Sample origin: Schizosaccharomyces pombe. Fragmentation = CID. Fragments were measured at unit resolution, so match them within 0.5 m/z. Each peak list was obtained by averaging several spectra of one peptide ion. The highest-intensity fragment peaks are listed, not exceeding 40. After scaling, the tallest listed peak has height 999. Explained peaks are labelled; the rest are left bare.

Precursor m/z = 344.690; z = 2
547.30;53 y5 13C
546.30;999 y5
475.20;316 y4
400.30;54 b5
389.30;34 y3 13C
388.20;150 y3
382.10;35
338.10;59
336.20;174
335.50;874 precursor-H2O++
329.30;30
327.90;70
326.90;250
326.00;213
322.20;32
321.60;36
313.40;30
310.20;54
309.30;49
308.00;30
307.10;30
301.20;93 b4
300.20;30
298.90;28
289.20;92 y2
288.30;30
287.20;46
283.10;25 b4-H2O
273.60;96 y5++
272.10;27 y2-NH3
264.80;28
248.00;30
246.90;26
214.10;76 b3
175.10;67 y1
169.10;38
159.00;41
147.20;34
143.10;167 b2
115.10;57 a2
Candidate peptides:
1. AAASVNR (confidence 0.99)
Calculated monoisotopic mass: 687.3664 Da
Explained intensity: 69%
Bonds covered: 5 of 6
Source protein: Fumarate hydratase, mitochondrial (fum1, O94552)
Protein positions: 110-116
Species: Schizosaccharomyces pombe